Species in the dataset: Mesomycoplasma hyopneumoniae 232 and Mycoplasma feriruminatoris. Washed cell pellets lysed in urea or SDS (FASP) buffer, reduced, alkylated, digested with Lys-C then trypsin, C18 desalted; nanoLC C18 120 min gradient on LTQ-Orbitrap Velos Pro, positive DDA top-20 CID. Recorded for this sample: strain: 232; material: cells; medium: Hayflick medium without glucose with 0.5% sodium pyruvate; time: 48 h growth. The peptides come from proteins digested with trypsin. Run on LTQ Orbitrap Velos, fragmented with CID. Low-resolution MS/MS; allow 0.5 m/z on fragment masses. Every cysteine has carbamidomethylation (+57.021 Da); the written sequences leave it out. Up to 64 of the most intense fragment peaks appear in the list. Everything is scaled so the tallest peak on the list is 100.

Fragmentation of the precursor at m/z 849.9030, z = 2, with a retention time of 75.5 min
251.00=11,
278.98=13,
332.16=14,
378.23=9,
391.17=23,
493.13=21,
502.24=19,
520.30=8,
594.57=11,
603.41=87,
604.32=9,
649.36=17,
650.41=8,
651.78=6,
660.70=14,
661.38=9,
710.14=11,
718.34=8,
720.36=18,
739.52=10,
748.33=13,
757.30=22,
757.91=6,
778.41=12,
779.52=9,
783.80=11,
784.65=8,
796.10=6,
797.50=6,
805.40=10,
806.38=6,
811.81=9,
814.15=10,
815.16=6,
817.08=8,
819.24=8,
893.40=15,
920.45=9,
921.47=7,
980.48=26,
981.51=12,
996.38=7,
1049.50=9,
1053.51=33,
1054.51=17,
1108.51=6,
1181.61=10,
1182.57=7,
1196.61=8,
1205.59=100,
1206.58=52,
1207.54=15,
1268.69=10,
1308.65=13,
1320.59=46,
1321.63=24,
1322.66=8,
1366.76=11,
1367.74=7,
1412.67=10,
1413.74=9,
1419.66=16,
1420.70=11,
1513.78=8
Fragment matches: 391.17 is y3 +PFK | 520.30 is y4 +E | 720.36 is y6 +SL | 996.38 is y8 +FE | 1053.51 is y9 +G | 1181.61 is y10 +Q | 1268.69 is y11 +S | 1412.67 is y13 +GS | 1513.78 is y14 +T | 757.30 is y14(2+) | 1308.65 is b13 | 502.24 is y4-18 | 1049.50 is b11-17 | 1054.51 is y9 isotope | 1182.57 is y10 isotope | 1413.74 is y13 isotope
Sequences that fit: {"GQTGSSQGFESLEPFK": "99%"}
Modifications: none
Calculated monoisotopic mass: 1697.7897 Da
Precursor error: +1.0 ppm
Bonds covered: 9 of 15
Source protein: P146 adhesin like-protein, p97 paralog (p146, Q5ZZM3)
Position in protein: 1176-1191
Neutral mass: 1697.791 Da
Order not shown by the fragments: G1-Q2, G4-S5, F9-E10, S11-L12, P14-K16